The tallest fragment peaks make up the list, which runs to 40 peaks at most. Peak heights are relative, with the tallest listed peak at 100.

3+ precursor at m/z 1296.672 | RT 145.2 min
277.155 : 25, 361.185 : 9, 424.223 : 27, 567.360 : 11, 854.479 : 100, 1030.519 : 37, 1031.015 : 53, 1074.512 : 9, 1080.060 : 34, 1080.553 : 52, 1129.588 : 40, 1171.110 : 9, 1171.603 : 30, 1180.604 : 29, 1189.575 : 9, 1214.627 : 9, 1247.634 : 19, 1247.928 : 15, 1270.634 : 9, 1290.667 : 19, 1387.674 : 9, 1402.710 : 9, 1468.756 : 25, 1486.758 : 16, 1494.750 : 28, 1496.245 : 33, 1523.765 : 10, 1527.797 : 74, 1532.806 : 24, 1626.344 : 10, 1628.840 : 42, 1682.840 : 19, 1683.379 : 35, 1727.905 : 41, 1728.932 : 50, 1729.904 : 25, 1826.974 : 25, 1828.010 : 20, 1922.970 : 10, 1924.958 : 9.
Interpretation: YIFVNWKMVEVLAEEAHVVTPMSEFAGQIHAIVK via the M+2 peak
Estimated probability: 65%
Could also be: YIFVN[Deamidated]WKMVEVLAEEAHVVTPMSEFAGQIHAIVK via the M+1 peak, probability 25%
The extra dalton could be deamidation or an isotope peak.
Protein match: Vitellogenin (NEMVEDRAFT_v1g205229, A7S177); Protein positions: 301-334; Observed mass: 3886.994 Da (M+2 peak)
Assigned peaks, taking the likeliest candidate:
567.360  y5
1527.797  y14
1628.840  y15
1727.905  y16
1826.974  y17
277.155  b2
424.223  b3
1922.970  b16
1030.519  b17^2
1080.060  b18^2
1129.588  b19^2
1171.110  b20-H2O^2
1171.603  b20-NH3^2
361.185  internal FVN
1031.015  b17^2 iso1
1080.553  b18^2 iso1

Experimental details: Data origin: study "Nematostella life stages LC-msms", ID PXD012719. The analysed material came from Nematostella vectensis. The digesting enzyme was trypsin. Mass spectrometer: Q Exactive. Fragmentation method: HCD.